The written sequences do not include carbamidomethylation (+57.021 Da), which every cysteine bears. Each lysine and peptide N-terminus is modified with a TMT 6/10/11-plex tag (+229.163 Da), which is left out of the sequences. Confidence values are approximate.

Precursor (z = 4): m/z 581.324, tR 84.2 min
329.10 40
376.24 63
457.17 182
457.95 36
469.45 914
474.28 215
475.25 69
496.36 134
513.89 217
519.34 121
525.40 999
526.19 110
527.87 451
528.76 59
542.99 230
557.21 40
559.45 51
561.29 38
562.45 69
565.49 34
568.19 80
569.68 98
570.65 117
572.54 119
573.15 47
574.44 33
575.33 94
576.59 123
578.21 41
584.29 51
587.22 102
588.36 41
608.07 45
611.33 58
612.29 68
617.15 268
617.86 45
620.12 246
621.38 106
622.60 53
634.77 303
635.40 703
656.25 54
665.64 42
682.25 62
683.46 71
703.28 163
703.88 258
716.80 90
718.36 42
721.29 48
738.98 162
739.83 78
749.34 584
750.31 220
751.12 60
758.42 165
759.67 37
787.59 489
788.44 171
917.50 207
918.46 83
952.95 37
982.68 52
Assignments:
474.28 y4
718.36 y6 +ED
542.99 y9²⁺ +PLR
634.77 y11²⁺ +LA
703.88 y12²⁺ +H
469.45 y12³⁺
738.98 y13²⁺ +A
787.59 y14²⁺ +P
525.40 y14³⁺
329.10 b1 +V
457.17 b2 +Q
749.34 b4 +YE
917.50 b6 +PA
527.87 b7²⁺ +H
620.12 b9²⁺ or b3
475.25 y4 iso1
750.31 b4 iso1
918.46 b6 iso1
Candidates, best first:
1) VQYEPAHLAPLREDSVLR [confident]
Modified residues: only the fixed ones
Theoretical neutral mass: 2321.2695 Da
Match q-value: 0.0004
From protein: Zinc finger and BTB domain-containing protein 18 (ZBTB18, Q99592)
Residues: 307-324
Species: Homo sapiens
Stretches of unproven order: Y3-E4, L8-A9, P10-R12, E13-D14, S15-R18

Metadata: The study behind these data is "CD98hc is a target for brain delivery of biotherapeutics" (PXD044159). Biological source: Homo sapiens. The protease here was trypsin. Tandem mass spectra were obtained on Orbitrap Fusion by means of CID fragmentation. Fragments were measured at unit resolution, so match them within 0.5 m/z.